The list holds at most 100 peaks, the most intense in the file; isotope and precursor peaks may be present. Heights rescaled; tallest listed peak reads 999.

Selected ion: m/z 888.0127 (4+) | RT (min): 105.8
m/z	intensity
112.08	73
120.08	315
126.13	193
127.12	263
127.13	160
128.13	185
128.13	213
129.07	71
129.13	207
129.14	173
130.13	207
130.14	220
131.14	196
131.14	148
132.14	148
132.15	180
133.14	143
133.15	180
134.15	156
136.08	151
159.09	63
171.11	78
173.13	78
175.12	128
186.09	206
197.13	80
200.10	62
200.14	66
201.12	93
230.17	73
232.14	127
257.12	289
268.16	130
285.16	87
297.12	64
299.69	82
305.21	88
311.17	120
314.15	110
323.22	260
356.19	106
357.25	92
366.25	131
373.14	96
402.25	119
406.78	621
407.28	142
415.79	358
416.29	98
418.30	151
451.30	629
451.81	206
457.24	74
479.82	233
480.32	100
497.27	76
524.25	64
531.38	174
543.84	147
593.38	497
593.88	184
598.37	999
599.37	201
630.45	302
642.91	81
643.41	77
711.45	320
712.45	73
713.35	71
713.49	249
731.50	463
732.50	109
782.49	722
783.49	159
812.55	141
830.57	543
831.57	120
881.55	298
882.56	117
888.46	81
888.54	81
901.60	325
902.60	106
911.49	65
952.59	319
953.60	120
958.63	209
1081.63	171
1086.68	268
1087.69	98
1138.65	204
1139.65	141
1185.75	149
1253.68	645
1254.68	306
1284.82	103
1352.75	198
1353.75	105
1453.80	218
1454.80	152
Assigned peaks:
y1 175.12
y2 232.14
y4 402.25
y6 598.37
y6^2+ 299.69
y7 711.45
y8 782.49
y9 881.55
y10 952.59
y11 1081.63
y12 1138.65
y13 1253.68
y14 1352.75
y15 1453.80
b1 418.30
b2 531.38
b3 630.45
b4 731.50
b5 830.57
b6 901.60
b7 958.63
b8 1086.68
b9 1185.75
b10 1284.82
b4-18 713.49
b5-18 812.55
internal-AG 129.07
internal-VA 171.11
internal-VT-28 173.13
internal-GQ 186.09
internal-PV 197.13
internal-AQ 200.10
internal-VT 201.12
internal-QQ 257.12
internal-PVA 268.16
internal-GQV 285.16
internal-QGQ 314.15
internal-QQV 356.19
internal-DGEA 373.14
internal-QQVT 457.24
whole tag 305.21
reporter ion 126.13
reporter ion 127.12
reporter ion 127.13
reporter ion 128.13
reporter ion 128.13
reporter ion 129.13
reporter ion 129.14
reporter ion 130.13
reporter ion 130.14
reporter ion 131.14
reporter ion 131.14
reporter ion 132.14
reporter ion 132.15
reporter ion 133.14
reporter ion 133.15
reporter ion 134.15
y6 M+1 599.37
y7 M+1 712.45
b4 M+1 732.50
y8 M+1 783.49
b5 M+1 831.57
y9 M+1 882.56
b6 M+1 902.60
y10 M+1 953.60
b8 M+1 1087.69
y12 M+1 1139.65
y13 M+1 1254.68
y14 M+1 1353.75
y15 M+1 1454.80
What it could be:
* (+304.21)-LLVTVAGQVVSLAQGQQVTVDGEAVALPVAVGR (prob. 99%)
Mods: a TMTpro tag on the N-terminus | Elemental formula: C151[13C]7H271N41[15N]2O48 | Calculated mass: 3548.0262 Da | Matched intensity: 73% | Cleavages seen: 23 of 32 | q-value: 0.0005 | Source protein: IgGFc-binding protein (FCGBP, Q9Y6R7) | Position in protein: 4910-4942 | Species: Homo sapiens | Neutral mass: 3548.022 Da | Order not fixed by the main ion series: S11-V18, P28-V29, A30-V31

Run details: Origin (species): Homo sapiens. The enzyme used for digestion was trypsin. Instrument = Orbitrap Exploris 480; fragmentation = HCD.